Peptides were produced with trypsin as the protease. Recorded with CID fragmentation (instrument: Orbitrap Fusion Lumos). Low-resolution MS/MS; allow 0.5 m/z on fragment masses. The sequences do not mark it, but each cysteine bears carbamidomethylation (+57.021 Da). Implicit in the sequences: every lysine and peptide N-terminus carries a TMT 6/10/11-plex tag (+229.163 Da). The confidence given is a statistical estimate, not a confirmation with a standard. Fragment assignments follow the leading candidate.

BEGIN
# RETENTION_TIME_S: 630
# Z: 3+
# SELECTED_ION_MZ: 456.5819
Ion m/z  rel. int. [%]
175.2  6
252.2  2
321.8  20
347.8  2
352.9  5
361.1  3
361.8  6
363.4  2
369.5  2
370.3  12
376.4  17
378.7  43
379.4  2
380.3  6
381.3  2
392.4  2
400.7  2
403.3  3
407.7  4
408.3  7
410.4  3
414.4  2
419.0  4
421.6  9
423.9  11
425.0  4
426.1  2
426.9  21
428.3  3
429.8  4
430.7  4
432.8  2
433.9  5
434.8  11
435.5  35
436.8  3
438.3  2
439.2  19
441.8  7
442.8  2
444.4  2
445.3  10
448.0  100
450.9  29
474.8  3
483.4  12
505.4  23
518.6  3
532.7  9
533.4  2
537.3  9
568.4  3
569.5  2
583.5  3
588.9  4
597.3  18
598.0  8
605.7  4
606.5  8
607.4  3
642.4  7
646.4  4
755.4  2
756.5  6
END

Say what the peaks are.
175.2 is y1 +R, 403.3 is y3 +VE, 646.4 is y5 +NE, 392.4 is y6^2+ +H, 483.4 is b6^2+, 532.7 is b7^2+ +V, 597.3 is b8^2+ +E, 439.2 is b2-18, 450.9 is precursor-18^3+

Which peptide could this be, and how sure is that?
RAQHNEVER
Match confidence: fairly high